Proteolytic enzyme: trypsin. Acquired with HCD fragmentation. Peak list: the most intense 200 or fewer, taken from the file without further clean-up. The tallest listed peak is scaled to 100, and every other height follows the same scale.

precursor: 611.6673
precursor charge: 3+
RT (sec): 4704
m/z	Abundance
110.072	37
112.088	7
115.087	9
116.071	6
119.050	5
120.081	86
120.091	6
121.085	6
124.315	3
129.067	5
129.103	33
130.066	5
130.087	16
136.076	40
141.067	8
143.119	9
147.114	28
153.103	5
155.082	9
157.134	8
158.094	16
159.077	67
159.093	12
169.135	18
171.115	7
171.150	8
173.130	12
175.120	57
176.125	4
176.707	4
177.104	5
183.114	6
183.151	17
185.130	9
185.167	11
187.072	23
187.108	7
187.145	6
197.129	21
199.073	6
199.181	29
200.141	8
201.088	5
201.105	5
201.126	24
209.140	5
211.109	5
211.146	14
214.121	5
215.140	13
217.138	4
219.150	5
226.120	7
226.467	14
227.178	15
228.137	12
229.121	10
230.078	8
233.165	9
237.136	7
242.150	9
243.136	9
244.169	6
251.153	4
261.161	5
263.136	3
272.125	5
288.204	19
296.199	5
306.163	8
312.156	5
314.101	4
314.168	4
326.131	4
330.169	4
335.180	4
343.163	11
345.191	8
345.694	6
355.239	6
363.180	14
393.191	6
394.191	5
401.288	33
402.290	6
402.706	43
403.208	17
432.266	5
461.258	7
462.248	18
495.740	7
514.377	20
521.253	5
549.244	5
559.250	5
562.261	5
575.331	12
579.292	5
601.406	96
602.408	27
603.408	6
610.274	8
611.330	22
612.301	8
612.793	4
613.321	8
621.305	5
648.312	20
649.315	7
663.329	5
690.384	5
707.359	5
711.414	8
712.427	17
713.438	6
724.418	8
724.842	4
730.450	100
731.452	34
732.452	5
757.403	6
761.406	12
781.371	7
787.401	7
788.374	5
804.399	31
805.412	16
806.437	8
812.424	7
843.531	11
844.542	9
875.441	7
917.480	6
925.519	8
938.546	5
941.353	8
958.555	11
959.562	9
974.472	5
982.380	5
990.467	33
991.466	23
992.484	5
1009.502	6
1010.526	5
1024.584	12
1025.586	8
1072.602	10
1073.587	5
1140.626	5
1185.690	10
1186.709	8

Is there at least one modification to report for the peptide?
The answer is no.

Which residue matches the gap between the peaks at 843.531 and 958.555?
Taking the difference yields 115.024, in agreement with aspartate (D), residue mass 115.027.

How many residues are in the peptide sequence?
Its length is 16 residues.

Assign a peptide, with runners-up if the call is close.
{"DAPQHVLNDLESLLLR": "high"}

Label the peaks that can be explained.
* 110.072 = imm(H)
* 112.088 = imm(R-NH3)
* 158.094 = y1-NH3
* 159.077 = a2
* 173.130 = internal SL-CO
* 175.120 = y1
* 176.125 = y1 13C
* 183.114 = internal SL-H2O
* 187.072 = b2
* 199.181 = internal LL-CO
* 200.141 = internal LN-CO
* 201.126 = internal SL
* 209.140 = internal HV-CO
* 215.140 = internal LE-CO
* 226.120 = internal PQ
* 227.178 = internal LL
* 228.137 = internal LN
* 229.121 = internal DL
* 230.078 = internal ND
* 237.136 = internal HV
* 243.136 = internal LE
* 288.204 = y2
* 312.156 = internal LES-H2O
* 330.169 = internal LES
* 343.163 = internal LND
* 363.180 = internal PQH
* 401.288 = y3
* 402.290 = y3 13C
* 462.248 = internal PQHV
* 495.740 = b9(2+)
* 514.377 = y4
* 549.244 = b5
* 575.331 = internal PQHVL
* 601.406 = y5
* 602.408 = y5 13C
* 603.408 = y5 13C2
* 648.312 = b6
* 649.315 = b6 13C
* 711.414 = y12(2+)
* 730.450 = y6
* 731.452 = y6 13C
* 732.452 = y6 13C2
* 843.531 = y7
* 875.441 = b8
* 958.555 = y8
* 959.562 = y8 13C
* 990.467 = b9
* 991.466 = b9 13C
* 1072.602 = y9
* 1185.690 = y10